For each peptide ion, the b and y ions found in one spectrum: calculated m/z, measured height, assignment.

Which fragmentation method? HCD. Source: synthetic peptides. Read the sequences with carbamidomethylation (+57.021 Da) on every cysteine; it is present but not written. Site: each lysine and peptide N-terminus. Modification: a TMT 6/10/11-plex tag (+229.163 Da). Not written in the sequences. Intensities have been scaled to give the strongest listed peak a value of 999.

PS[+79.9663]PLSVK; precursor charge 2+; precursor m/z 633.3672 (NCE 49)
327.223 60 b1
376.276 999 y1
475.344 340 y2
562.376 509 y3
675.460 80 y4
772.513 370 y5

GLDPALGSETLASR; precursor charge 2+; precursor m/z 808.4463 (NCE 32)
175.119 70 y1
262.151 10 y2
287.192 70 b1
333.188 10 y3
400.276 80 b2
446.272 10 y4
515.303 999 b3
547.320 70 y5
683.393 70 b5
763.394 10 y7
796.477 60 b6
820.416 60 y8
853.498 30 b7
933.500 30 y9
940.530 20 b8
1004.537 20 y10
1069.573 30 b9
1101.590 769 y11
1170.620 20 b10
1216.617 40 y12
1283.704 10 b11
1329.701 10 y13
1354.742 10 b12
1441.774 20 b13

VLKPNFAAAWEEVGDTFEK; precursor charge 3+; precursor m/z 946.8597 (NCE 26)
376.276 166 y1
400.294 166 b3++
505.318 166 y2
614.895 166 b7++
650.413 333 b8++
652.387 166 y3
685.932 833 b9++
753.434 333 y4
778.971 500 b10++
843.493 500 b11++
868.461 166 y5
908.014 833 b12++
925.483 999 y6
957.548 833 b13++
986.059 166 b14++
1024.551 166 y7
1043.572 166 b15++
1153.594 166 y8

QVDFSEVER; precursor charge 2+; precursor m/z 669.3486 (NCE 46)
175.119 999 y1
304.162 110 y2
358.229 609 b1
403.230 220 y3
457.297 190 b2
532.273 50 y4
572.324 869 b3
619.305 70 y5
719.393 220 b4
766.373 410 y6
806.425 220 b5
881.400 50 y7
935.467 130 b6
980.468 40 y8

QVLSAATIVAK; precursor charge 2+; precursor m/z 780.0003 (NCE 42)
358.229 999 b1
376.276 440 y1
447.313 340 y2
457.297 539 b2
546.381 240 y3
570.381 280 b3
657.413 270 b4
659.465 100 y4
728.450 180 b5
760.513 90 y5
799.488 200 b6
831.550 80 y6
900.535 170 b7
902.587 40 y7
989.619 70 y8
1013.619 30 b8
1102.703 40 y9
1112.688 50 b9
1201.772 20 y10

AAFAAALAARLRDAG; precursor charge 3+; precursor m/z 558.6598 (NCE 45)
301.207 190 b1
372.244 470 b2
519.313 839 b3
531.289 130 y5
578.333 80 y12++
590.350 999 b4
651.867 70 y13++
661.387 849 b5
687.390 140 y6
732.424 460 b6
758.427 80 y7
1013.585 50 y10
1084.622 60 y11
1155.659 80 y12